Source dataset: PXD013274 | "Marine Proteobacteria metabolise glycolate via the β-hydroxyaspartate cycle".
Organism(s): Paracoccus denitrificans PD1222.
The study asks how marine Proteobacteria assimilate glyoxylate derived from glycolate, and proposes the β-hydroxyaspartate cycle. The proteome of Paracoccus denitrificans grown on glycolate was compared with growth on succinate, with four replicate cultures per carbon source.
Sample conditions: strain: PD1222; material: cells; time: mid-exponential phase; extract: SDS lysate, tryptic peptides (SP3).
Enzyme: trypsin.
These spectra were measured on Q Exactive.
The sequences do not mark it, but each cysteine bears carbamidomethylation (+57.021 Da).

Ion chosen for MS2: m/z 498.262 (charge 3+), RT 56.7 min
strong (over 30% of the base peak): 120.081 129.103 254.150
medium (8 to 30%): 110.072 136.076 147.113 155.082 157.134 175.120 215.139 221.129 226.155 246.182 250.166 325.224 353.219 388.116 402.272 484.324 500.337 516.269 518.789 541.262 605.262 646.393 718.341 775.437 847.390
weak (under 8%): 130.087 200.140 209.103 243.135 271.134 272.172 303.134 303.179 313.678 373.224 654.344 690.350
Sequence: AKEEM[Oxidation]LEFPGVVK
Estimated confidence: confident, 99%
Competing matches: -
Mods: oxidation on M5
Chemical formula: C67H109N15O21S
Backbone bonds with an ion: 8 of 12
Observed mass: 1491.764 Da
Annotated peaks:
ion	m/z
y1	147.113
y2	246.182
y4	402.272
y5++	250.166
y6	646.393
y7	775.437
b2	200.140
b5	605.262
b5++	303.134
b6	718.341
b7	847.390
y1-H2O	129.103
y1-NH3	130.087
b5-CH4SO	541.262
b6-CH4SO	654.344
a6	690.350
int. PG	155.082
int. LE-CO	215.139
int. LE	243.135
int. PGV	254.150
int. PGVV	353.219
immonium F	120.081